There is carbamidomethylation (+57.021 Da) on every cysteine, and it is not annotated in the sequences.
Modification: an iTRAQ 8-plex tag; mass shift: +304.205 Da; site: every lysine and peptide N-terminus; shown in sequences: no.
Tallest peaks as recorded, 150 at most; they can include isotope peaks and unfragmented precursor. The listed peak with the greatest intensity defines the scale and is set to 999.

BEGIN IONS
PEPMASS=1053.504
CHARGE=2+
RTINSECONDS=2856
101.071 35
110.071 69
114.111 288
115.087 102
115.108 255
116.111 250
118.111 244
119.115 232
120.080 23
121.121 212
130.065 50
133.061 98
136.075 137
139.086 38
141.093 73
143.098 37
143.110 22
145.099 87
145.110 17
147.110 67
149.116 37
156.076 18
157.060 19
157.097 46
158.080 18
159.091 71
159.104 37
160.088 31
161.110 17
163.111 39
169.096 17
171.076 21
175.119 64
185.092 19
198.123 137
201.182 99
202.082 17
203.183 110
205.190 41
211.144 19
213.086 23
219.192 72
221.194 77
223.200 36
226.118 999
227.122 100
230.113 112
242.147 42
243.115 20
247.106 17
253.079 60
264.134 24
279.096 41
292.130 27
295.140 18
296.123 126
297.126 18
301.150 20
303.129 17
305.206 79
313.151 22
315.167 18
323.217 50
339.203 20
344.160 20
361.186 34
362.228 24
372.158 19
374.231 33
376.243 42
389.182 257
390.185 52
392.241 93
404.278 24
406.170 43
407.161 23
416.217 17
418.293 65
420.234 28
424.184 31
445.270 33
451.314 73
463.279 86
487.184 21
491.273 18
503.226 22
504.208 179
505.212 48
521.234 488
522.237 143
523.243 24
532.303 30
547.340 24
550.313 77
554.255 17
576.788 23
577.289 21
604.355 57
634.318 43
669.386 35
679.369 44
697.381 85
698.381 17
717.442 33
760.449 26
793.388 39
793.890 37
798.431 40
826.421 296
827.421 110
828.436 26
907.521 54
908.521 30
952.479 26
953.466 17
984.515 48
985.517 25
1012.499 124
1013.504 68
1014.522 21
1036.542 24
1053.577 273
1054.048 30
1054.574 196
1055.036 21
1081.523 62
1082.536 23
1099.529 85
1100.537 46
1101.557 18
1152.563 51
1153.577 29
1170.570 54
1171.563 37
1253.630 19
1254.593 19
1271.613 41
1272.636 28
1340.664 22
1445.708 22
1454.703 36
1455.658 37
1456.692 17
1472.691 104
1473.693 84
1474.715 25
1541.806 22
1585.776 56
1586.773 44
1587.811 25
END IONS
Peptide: SASFEWSATSNIPQYN (50%); or SASFEWSATSNLPQYN (50%)
Observed mass: 2104.993 Da
Identified fragments for the leading candidate: 101.07 imm(Q), 114.11 tag reporter, 115.11 tag reporter, 116.11 tag reporter, 118.11 tag reporter, 119.12 tag reporter, 121.12 tag reporter, 133.06 y1, 136.08 imm(Y), 159.09 imm(W), 279.10 y2-NH3, 296.12 y2, 297.13 y2 isotope, 303.13 internal TSN, 315.17 internal SNI, 339.20 internal IPQ, 389.18 internal PQY, 390.19 internal PQY isotope, 392.24 b1, 406.17 y3-H2O, 407.16 y3-NH3, 424.18 y3, 445.27 b2-H2O, 463.28 b2, 503.23 y4-H2O, 504.21 y4-NH3, 505.21 y4-NH3 isotope, 521.23 y4, 522.24 y4 isotope, 523.24 y4 2nd isotope, 532.30 b3-H2O, 550.31 b3, 634.32 y5, 669.39 a4, 679.37 b4-H2O, 697.38 b4, 698.38 b4 isotope, 798.43 a5, 826.42 b5, 827.42 b5 isotope, 1012.50 b6, 1013.50 b6 isotope, 1081.52 b7-H2O, 1099.53 b7, 1100.54 b7 isotope, 1152.56 b8-H2O, 1153.58 b8-H2O isotope, 1170.57 b8, 1271.61 b9, 1455.66 b11-NH3, 1472.69 b11, 1473.69 b11 isotope, 1585.78 b12, 1586.77 b12 isotope

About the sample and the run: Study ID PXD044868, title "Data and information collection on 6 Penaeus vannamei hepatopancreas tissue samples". Source organism: Penaeus vannamei. The sample: material: hepatopancreas; treatment: white spot syndrome virus infection; time: 12 h post infection. The digesting enzyme was trypsin. Run on Q Exactive HF.